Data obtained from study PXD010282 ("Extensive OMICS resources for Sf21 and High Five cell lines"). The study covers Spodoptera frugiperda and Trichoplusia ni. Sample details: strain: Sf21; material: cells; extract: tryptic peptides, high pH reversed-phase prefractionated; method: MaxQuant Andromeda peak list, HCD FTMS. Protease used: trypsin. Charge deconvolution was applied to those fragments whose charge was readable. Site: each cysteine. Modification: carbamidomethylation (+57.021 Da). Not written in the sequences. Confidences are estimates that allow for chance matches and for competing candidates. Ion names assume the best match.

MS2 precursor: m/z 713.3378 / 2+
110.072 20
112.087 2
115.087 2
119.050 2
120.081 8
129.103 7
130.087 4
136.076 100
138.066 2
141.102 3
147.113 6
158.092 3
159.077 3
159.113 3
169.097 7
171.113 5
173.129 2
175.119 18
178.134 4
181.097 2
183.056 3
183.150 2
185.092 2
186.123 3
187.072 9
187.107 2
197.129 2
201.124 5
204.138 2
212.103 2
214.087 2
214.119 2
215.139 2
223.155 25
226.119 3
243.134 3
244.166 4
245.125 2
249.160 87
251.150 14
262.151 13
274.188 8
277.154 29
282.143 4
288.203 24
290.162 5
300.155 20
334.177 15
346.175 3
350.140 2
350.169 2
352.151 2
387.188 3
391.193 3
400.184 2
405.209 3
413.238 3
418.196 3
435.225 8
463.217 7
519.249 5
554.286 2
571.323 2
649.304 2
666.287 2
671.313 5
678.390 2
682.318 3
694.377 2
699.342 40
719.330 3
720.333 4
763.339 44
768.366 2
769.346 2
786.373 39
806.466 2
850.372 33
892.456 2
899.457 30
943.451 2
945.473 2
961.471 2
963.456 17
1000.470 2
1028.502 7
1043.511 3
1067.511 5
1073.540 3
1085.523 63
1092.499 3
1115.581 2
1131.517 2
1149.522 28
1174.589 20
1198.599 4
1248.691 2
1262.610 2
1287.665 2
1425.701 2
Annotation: 175.119 (y1), 262.151 (y2), 391.193 (y3), 519.249 (y4), 666.287 (y5), 763.339 (y6), 850.372 (y7), 963.456 (y8), 1092.499 (y9), 1149.522 (y10), 1262.610 (y11), 277.154 (b2), 334.177 (b3), 463.217 (b4), 158.092 (y1-NH3), 245.125 (y2-NH3), 699.342 (y6-CH4SO), 786.373 (y7-CH4SO), 899.457 (y8-CH4SO), 1028.502 (y9-CH4SO), 1085.523 (y10-CH4SO), 1131.517 (y10-H2O), 1198.599 (y11-CH4SO), 249.160 (a2), 435.225 (a4), 159.077 (int(GE-CO)), 171.113 (int(LG)), 173.129 (int(LS-CO)), 185.092 (int(SP)), 187.072 (int(GE)), 201.124 (int(LS)), 215.139 (int(EL-CO)), 243.134 (int(EL)), 282.143 (int(LGE-H2O)), 300.155 (int(LGE)), 387.188 (int(GELS)), 413.238 (int(LGEL)), 112.087 (immonium R-NH3), 136.076 (immonium Y)
Rank 1: YLGELSPM(ox)QESR
Confidence: 99%
Formula: C60H96N16O22S
Precursor error: +0.3 ppm
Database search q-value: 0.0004
Observed mass: 1424.661 Da
Residues the ladder does not order: none